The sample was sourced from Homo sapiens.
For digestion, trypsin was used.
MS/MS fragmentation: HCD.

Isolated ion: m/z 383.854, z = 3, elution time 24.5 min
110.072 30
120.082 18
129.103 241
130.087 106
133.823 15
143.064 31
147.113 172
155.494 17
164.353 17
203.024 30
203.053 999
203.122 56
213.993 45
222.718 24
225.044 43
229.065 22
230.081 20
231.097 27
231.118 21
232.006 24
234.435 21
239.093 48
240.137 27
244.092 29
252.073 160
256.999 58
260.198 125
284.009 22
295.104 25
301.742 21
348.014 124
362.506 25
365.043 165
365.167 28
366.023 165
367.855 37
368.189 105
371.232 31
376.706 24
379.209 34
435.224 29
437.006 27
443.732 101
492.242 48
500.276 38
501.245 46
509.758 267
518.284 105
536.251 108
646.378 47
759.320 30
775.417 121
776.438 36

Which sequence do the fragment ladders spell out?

Precursor m/z = 383.854, charge = 3+, neutral mass = 1148.540 Da.

y series read C-terminus first; origin at water plus a proton (19.018):
y1 147.113: +128.095 = K
y2 260.198: +113.085 = L/I
y4 518.284: +258.086 = possibly E + E
y5 646.378: +128.094 = K
y6 775.417: +129.039 = E
Interval from the last y ion to the full peptide (MH+): 374.13 = an unread stretch

So far the sequence reads [gap 374.13]EK[gap 258.086]LK, with masses in place of the unread parts. Any L could be I.

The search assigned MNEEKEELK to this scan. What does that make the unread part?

374.13: MNE, 374.126 by calculation
258.086: EE, 258.085 by calculation
Whole peptide: calculated 1148.538 Da, measured 1148.540.

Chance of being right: 99%
Peak annotations: 509.758 y8²⁺, 129.103 y1-H2O, 147.113 y1, 260.198 y2, 775.417 y6, 130.087 y1-NH3, 518.284 y4, 443.732 y7-H2O²⁺, 646.378 y5, 501.245 y8-NH3²⁺, 500.276 y4-H2O, 379.209 y6-H2O²⁺, 371.232 y3-H2O, 229.065 b2-NH3